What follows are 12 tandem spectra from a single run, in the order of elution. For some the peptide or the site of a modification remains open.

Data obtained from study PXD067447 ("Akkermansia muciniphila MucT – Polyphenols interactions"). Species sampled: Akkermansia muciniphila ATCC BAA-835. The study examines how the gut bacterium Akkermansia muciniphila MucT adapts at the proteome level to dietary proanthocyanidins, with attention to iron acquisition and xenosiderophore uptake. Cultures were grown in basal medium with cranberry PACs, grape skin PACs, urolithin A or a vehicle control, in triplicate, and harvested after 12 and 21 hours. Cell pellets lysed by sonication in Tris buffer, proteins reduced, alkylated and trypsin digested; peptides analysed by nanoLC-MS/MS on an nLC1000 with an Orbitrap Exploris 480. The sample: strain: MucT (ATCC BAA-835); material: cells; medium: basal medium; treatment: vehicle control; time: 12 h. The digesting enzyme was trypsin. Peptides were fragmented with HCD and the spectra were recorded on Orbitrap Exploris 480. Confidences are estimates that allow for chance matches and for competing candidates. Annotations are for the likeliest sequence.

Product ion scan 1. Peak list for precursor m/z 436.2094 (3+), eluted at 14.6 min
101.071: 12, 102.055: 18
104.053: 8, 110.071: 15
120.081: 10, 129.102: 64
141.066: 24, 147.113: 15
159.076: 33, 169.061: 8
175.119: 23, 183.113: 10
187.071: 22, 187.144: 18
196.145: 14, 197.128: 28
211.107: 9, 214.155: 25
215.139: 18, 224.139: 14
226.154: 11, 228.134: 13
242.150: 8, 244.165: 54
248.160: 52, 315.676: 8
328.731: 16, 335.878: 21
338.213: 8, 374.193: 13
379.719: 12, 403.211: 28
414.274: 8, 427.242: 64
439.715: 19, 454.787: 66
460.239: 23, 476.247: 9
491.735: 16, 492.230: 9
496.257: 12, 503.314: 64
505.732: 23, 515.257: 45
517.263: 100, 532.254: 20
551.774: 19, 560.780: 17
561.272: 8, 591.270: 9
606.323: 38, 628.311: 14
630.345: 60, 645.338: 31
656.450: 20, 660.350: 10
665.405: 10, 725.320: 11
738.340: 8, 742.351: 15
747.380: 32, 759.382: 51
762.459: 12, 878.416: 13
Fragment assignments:
159.076	a2
747.380	y6
403.211	y3
175.119	y1
187.071	b2
532.254	y4
439.715	y7^2
551.774	y9-H2O^2
102.055	E immonium
560.780	y9^2
374.193	y6^2
878.416	y7
496.257	y8^2
660.350	y5
492.230	b9-H2O^2
104.053	M immonium
169.061	b2-H2O
Suggested sequence: GEELMSKEPMR (confidence 99%)
Elemental formula: C53H91N15O19S2; Precursor mass error: +0.5 ppm; Protein: Multifunctional fusion protein (lpxC, B2UNL5)

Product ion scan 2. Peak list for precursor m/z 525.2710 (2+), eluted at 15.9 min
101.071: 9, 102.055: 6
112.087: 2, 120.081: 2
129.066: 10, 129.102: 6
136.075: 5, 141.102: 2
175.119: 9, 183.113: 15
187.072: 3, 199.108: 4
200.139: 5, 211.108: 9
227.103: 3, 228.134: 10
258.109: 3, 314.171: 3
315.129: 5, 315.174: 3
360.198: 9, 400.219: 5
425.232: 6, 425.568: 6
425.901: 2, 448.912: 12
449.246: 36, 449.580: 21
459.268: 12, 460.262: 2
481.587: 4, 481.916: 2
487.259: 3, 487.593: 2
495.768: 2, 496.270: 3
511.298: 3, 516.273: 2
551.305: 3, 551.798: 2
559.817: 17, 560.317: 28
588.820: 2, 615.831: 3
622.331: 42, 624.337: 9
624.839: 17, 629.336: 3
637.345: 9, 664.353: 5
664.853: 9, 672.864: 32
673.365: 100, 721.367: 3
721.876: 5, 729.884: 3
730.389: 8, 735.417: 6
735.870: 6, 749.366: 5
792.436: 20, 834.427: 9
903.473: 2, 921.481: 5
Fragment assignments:
622.331	y5
792.436	y7
459.268	y4
129.066	b2
175.119	y1
101.071	a2
360.198	y3
102.055	E immonium
735.417	y6
315.129	b4
921.481	y8
136.075	Y immonium
258.109	b3
112.087	R-NH3 immonium
903.473	y8-H2O
516.273	p-H2O^2
Suggested sequence: GAEGIYVANR (confidence 99%)
Elemental formula: C45H72N14O15; Precursor mass error: -2.6 ppm; Protein: Glutamyl-tRNA reductase (hemA, B2ULP2)

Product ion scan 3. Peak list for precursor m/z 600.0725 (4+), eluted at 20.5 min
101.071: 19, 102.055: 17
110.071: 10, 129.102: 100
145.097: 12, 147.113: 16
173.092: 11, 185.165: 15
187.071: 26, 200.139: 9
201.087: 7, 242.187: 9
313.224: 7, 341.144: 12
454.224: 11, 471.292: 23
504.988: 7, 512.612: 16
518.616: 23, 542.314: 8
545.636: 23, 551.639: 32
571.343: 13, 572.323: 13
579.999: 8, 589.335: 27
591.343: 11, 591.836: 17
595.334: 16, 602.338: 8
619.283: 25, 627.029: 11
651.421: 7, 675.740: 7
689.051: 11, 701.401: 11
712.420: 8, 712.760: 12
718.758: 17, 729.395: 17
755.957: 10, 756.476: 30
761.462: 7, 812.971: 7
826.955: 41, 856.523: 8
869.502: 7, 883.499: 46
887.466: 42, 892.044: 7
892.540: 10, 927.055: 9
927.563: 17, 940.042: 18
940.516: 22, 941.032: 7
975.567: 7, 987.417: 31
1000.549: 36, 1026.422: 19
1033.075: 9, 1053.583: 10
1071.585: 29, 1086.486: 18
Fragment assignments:
883.499	b16^2
826.955	b15^2
551.639	b15^3
589.335	b16^3
187.071	y2-H2O
518.616	b14^3
101.071	Q immonium
940.042	b17^2
102.055	E immonium
627.029	b17^3
689.051	b19^3
110.071	H immonium
1033.075	b19^2
975.567	b18^2
Suggested sequence: GSANMIRKRTSHITVILADQEG (confidence 90%)
Elemental formula: C100H173N33O33S; Precursor mass error: +0.6 ppm; Protein: Large ribosomal subunit protein uL22 (rplV, B2UMT4)

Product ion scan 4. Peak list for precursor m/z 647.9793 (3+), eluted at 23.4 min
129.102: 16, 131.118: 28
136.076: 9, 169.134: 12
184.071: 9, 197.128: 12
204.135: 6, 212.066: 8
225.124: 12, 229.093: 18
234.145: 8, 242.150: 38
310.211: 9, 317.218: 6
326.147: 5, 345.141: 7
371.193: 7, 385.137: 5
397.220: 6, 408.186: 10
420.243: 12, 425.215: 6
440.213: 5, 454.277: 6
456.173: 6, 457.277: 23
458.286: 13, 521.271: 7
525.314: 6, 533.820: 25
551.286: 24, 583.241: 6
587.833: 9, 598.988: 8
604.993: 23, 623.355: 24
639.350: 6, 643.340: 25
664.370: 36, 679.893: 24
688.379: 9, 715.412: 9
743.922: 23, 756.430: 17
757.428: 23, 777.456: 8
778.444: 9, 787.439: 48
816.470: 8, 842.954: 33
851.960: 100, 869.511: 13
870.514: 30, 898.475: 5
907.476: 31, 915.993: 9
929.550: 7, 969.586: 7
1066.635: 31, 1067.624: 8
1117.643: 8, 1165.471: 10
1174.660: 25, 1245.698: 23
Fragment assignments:
664.370	y6
551.286	y5
129.102	y1-H2O
420.243	y4
1165.471	b10
136.076	Y immonium
234.145	y2
777.456	y7
583.241	b10^2
Suggested sequence: YKNTDQGENDIIMSVSK (confidence 45%) / YKNTDQGENDLIMSVSK (confidence 45%)
The sequence fits with Ile and with Leu.
Further peaks fit a co-eluting peptide: LQESGALAGSTLKYAHGLK (3+), giving b2 242.150, y3 317.218, b3 371.193, y4 454.277, y5 525.314, y6 688.379, y7 816.470, y10 1117.643, y11 1174.660, y12 1245.698

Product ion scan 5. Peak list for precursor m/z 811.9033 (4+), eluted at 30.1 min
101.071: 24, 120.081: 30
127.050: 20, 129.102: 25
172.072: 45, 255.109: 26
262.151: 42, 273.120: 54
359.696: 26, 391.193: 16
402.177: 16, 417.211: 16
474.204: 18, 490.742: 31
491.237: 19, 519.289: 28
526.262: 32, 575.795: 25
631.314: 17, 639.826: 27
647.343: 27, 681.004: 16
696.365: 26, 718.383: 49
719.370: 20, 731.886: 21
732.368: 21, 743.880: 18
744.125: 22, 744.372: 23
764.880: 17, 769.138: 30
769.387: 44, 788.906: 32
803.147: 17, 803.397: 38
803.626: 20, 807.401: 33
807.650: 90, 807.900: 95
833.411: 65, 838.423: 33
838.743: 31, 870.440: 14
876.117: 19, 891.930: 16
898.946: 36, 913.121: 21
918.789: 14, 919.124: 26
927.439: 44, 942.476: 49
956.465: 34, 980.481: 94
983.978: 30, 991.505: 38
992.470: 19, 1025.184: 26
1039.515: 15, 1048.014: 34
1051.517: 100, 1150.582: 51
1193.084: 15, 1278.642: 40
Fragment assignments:
1051.517	y9
807.900	p-NH3^4 M+1
980.481	y8
807.650	p-NH3^4
833.411	y7
273.120	b3
1150.582	y10
718.383	y6
942.476	y25^3
172.072	b2
769.387	y27^4 M+1
927.439	b17^2
262.151	y2
1278.642	y11
991.505	y26^3
898.946	y16^2
1048.014	b19^2
956.465	y17^2
838.423	y22^3
807.401	p-H2O^4
526.262	y9^2
788.906	y14^2
490.742	y8^2
769.138	y27^4
983.978	b18^2
120.081	F immonium
519.289	y4
639.826	y11^2
647.343	y5
359.696	y6^2
1025.184	y27^3
255.109	b3-H2O
696.365	y12^2
919.124	y24^3 M+1
575.795	y10^2
101.071	Q immonium
744.372	b14-H2O^2
744.125	y26^4 M+1
731.886	y13^2
732.368	b7
876.117	y23^3
743.880	y26^4
474.204	b5-NH3
631.314	y11-NH3^2
402.177	b4-H2O
417.211	y7^2
891.930	b16^2
391.193	y3
1193.084	y21^2
870.440	y15^2
918.789	y24^3
Suggested sequence: GNTFAQIKTEDKDGYNAIQVAFDAQKESR (confidence 99%)
Elemental formula: C140H218N40O49; Precursor mass error: +1.4 ppm; Protein: Large ribosomal subunit protein uL3 (rplC, B2UMU0)

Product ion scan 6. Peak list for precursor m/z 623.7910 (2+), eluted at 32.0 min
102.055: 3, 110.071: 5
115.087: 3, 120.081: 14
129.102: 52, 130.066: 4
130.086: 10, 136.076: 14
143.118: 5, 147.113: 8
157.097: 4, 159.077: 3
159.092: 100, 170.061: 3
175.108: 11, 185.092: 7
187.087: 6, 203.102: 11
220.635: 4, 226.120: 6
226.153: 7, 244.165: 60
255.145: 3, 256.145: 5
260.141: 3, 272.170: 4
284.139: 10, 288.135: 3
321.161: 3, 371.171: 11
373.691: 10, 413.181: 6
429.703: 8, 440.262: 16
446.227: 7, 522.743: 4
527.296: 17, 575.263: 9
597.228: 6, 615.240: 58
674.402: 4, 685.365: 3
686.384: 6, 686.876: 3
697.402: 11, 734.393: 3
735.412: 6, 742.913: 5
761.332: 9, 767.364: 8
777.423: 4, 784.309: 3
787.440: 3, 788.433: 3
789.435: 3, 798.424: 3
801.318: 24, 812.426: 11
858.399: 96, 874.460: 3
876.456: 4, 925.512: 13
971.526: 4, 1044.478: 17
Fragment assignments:
159.092	W immonium
858.399	y7
244.165	y2
615.240	PWESD internal
129.102	y1-H2O
1044.478	y8
371.171	b3-H2O
203.102	b2
175.108	a2
284.139	WP internal
130.086	y1-NH3
575.263	y5
429.703	y7^2
147.113	y1
185.092	b2-H2O
446.227	y4
226.153	y2-H2O
413.181	PWE internal
256.145	WP-CO internal
522.743	y8^2
102.055	E immonium
288.135	y5^2
Suggested sequence: TTWPWESDPK (confidence 99%)
Elemental formula: C58H79N13O18; Precursor mass error: +0.7 ppm; Protein: Preprotein translocase, SecE subunit (Amuc_1047, B2UQY8)
Further peaks fit a co-eluting peptide: KMFEDNKLLGNFKLDGISPAPR (4+), giving b2 260.141, y2 272.170, y4 440.262, y5 527.296, y7 697.402, y8 812.426, y9 925.512

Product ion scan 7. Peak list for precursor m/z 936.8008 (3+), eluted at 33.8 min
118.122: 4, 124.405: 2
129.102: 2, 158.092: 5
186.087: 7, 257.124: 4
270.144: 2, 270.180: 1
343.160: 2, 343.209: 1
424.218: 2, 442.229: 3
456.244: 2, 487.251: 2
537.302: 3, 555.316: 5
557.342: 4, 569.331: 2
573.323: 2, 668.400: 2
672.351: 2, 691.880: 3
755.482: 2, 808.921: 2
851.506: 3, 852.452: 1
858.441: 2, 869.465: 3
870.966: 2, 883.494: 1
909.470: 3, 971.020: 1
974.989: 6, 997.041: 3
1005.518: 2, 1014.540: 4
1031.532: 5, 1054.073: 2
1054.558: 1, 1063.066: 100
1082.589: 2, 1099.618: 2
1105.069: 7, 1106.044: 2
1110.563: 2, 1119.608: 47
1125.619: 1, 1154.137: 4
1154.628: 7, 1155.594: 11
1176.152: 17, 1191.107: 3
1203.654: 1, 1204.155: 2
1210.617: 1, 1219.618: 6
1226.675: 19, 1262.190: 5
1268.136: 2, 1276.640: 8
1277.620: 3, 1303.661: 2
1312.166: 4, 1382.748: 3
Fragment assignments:
1155.594	y20^2
1276.640	y23^2
1105.069	y19^2
186.087	b2
1219.618	y22^2
974.989	y17^2
1031.532	y18^2
158.092	a2
257.124	b3
1312.166	y24^2
557.342	y5
1382.748	y12
1191.107	y21^2
909.470	y16^2
691.880	y12^2
1082.589	y9-NH3
1303.661	y24-NH3^2
1099.618	y9
1268.136	y23-NH3^2
808.921	y14^2
858.441	y7
852.452	y15^2
343.209	y3
1210.617	y22-H2O^2
Suggested sequence: NAANGATFLMNSPHPADKLWDTLPAR (confidence 99%)
Elemental formula: C124H190N36O37S; Precursor mass error: -0.3 ppm; Protein: Pyruvate flavodoxin/ferredoxin oxidoreductase domain protein (Amuc_0799, B2UQ98)

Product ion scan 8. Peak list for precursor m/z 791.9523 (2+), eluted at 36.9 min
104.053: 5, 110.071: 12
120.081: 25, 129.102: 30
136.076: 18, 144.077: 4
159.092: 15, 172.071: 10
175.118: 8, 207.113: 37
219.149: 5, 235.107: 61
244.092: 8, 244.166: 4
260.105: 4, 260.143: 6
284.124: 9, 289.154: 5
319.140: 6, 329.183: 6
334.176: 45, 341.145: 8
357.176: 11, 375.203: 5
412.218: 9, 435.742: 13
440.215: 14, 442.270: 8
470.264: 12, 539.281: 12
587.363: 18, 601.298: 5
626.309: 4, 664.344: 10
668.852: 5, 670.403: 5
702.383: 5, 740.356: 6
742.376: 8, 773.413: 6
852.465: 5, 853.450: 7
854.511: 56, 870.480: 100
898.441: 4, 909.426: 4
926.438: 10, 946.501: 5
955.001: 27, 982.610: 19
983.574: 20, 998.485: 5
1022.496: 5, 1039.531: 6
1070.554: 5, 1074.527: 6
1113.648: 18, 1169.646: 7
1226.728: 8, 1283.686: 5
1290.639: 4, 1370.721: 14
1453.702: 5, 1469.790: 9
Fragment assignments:
854.511	y7
982.610	y8
1113.648	y9
470.264	b5
357.176	b4
244.092	b3
175.118	y1
1226.728	y10
329.183	a4
670.403	y11^2
104.053	M immonium
601.298	b6
Suggested sequence: AGDLLMKPLLENLR (confidence 90%)
Elemental formula: C70H123N19O20S; Precursor mass error: -0.8 ppm; Protein: ROK family protein (Amuc_1094, B2UR35)

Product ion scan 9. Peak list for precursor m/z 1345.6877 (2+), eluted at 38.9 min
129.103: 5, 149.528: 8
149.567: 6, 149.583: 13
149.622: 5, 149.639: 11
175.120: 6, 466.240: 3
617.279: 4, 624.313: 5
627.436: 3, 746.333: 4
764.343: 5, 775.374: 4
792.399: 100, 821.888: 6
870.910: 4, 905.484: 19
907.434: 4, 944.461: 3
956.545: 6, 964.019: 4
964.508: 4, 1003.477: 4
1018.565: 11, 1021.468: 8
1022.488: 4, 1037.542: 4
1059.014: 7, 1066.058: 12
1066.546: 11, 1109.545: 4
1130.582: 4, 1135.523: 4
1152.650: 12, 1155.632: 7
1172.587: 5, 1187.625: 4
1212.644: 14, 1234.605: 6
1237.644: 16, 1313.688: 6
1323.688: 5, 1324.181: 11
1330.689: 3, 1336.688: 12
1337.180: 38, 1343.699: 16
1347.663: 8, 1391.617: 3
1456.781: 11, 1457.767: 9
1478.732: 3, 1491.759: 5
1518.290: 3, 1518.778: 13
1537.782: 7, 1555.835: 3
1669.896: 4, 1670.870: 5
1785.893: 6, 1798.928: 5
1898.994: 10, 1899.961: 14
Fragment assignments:
792.399	y8
1337.180	p-NH3^2
905.484	y9
1343.699	y13
1237.644	y23^2
1212.644	y12
1066.058	y20^2
1336.688	p-H2O^2
1018.565	y10
1456.781	y14
1898.994	b17
1021.468	b9
1347.663	b12
1155.632	y11
1234.605	b11
175.120	y1
1785.893	b16
1798.928	y17
764.343	b7
624.313	y6
617.279	b6
1135.523	b10
964.019	y18^2
746.333	b7-H2O
1037.542	y19^2
1130.582	y21^2
1003.477	b9-H2O
775.374	y8-NH3
1669.896	y16
466.240	y4
1555.835	y15
1478.732	b13
Suggested sequence: TDTLEGFKENVIMGHLIPAGTGFSR (confidence 99%)
Elemental formula: C119H188N32O37S; Precursor mass error: +2.8 ppm; Protein: DNA-directed RNA polymerase subunit beta' (rpoC, B2UQY1)

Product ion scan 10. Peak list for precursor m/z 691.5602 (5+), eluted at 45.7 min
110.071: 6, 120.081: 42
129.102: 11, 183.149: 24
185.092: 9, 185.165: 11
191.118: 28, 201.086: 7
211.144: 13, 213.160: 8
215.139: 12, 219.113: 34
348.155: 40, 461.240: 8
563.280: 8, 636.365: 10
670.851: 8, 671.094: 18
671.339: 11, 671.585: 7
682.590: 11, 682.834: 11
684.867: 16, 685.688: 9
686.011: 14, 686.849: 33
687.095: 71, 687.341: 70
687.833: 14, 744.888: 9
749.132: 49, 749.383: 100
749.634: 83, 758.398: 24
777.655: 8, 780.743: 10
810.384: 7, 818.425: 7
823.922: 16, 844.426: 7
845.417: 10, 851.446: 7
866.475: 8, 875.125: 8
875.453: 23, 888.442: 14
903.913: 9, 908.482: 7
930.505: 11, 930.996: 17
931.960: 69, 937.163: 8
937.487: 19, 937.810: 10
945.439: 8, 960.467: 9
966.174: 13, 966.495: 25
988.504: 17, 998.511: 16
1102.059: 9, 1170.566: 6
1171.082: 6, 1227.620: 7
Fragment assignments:
120.081	F immonium
348.155	b3
219.113	b2
191.118	a2
875.453	y23^3 M+1
937.487	y8-NH3
998.511	y27^3
966.174	y26^3
129.102	y1-H2O
1102.059	y19^2
461.240	b4
937.163	y25^3
945.439	y16^2
875.125	y23^3
563.280	y14^3
818.425	y21^3
851.446	y22^3
844.426	y14^2
1170.566	y20^2
110.071	H immonium
Suggested sequence: FAELPSSVAVLHSLLSDGERFDEWHAIRSGK (confidence 90%)
Elemental formula: C155H237N43O47; Precursor mass error: +4.9 ppm; Protein: Replication restart protein PriA (priA, B2ULA1)

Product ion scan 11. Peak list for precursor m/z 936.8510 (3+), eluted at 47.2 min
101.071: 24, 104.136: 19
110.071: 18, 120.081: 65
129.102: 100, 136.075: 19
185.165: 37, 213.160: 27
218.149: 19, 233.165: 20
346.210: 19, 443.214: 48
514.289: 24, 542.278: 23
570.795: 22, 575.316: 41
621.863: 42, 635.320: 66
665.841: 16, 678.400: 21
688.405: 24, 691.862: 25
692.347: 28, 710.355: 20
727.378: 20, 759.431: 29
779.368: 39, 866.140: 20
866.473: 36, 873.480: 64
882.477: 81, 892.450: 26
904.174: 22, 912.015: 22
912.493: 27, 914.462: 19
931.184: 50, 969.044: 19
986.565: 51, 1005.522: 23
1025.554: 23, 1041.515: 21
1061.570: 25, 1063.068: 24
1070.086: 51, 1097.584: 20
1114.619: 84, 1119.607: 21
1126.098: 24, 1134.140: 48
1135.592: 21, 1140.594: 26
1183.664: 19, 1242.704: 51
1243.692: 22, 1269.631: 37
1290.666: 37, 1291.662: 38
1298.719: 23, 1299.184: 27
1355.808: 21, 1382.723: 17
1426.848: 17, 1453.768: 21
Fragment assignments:
129.102	y1-H2O
1114.619	y10
635.320	b12^2
873.480	y8
1242.704	y11
1070.086	y20^2
986.565	y9
931.184	p-NH3^3
1134.140	y21^2
443.214	b4
621.863	y11^2
575.316	y5
1269.631	b12
185.165	a2
866.473	y24^3 M+1
759.431	y7
213.160	b2
1140.594	b11
691.862	b13^2
1061.570	y20-NH3^2
101.071	Q immonium
688.405	y6
514.289	a5
542.278	b5
1025.554	b19^2
1298.719	y24^2
912.015	b17^2
570.795	b11^2
1041.515	b10
1355.808	y12
1453.768	b14
678.400	y12^2
1097.584	y10-NH3
727.378	b14^2
866.140	y24^3
346.210	y3
218.149	y2
1183.664	y22^2
1426.848	y13
1382.723	b13
Suggested sequence: VLDDVKDNAAVEIAIKQLNALTQQAK (confidence 99%)
Elemental formula: C122H210N34O41; Precursor mass error: -2.9 ppm; Protein: Uncharacterized protein (Amuc_1213, B2URF3)

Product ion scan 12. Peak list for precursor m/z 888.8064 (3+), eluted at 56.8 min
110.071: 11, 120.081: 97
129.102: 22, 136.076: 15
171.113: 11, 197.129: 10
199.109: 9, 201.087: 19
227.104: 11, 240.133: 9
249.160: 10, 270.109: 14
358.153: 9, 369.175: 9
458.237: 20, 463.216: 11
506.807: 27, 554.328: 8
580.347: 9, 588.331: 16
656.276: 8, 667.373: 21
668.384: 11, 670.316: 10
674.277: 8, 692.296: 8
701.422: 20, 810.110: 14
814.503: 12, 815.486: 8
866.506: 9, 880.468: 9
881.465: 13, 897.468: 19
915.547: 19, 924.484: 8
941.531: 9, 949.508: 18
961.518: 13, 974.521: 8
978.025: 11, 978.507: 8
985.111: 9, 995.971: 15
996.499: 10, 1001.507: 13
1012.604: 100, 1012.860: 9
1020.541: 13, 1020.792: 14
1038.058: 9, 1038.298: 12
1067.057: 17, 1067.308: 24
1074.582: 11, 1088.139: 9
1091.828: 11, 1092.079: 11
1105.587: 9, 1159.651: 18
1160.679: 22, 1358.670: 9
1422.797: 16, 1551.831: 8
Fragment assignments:
1012.604	y10
120.081	F immonium
506.807	y10^2
129.102	y1-H2O
701.422	y7
915.547	y9
201.087	b2
1159.651	y11
588.331	y6
270.109	b3-H2O
1001.507	b10
814.503	y8
171.113	TP-CO internal
197.129	PV internal
369.175	b4-H2O
199.109	TP internal
880.468	y16-NH3^2
1358.670	b13
580.347	y11^2
674.277	b7-H2O
692.296	b7
Suggested sequence: AESVCTTPVIIEDFFPTILEIAGAK (confidence 90%)
Elemental formula: C122H194N26O38S; Precursor mass error: +7.7 ppm; Protein: Sulfatase (Amuc_1755, B2UML7)